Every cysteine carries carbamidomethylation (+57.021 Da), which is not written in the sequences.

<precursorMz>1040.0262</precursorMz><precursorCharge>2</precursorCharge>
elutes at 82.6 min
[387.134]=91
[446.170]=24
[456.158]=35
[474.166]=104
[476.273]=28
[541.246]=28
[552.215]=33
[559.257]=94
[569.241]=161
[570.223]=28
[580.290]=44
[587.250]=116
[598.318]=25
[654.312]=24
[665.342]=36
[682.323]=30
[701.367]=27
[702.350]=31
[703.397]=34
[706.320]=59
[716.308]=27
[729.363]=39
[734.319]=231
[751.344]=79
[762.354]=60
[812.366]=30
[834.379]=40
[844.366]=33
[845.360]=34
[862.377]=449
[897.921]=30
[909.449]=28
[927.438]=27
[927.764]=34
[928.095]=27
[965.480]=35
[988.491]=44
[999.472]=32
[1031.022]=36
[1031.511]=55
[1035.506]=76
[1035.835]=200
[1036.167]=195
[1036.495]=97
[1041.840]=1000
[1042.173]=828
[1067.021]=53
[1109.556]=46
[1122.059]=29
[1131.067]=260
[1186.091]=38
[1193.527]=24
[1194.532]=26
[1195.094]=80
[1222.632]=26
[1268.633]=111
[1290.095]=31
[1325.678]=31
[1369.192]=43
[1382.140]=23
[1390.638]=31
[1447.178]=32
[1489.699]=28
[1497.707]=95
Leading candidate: QIIDQMQIDYQNLLDTK
Certainty: 90%
Competing matches: none close
Mods: none
Precursor mass error: +1.2 ppm
Bond coverage: 6 of 16
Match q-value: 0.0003
Explained peaks: 476.273 = y4 | 598.318 = b5 | 701.367 = a6 | 703.397 = y6 | 729.363 = b6 | 1031.022 = p-H2O²⁺ | 1031.511 = p-NH3²⁺ | 1109.556 = y9 | 1222.632 = y10

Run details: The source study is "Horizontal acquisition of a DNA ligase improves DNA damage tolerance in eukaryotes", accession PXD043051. The specimen is from Adineta vaga. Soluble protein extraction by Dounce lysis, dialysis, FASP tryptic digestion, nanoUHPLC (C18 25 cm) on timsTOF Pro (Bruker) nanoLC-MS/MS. Digestion of the proteins employed trypsin. Analysis was carried out on timsTOF Pro.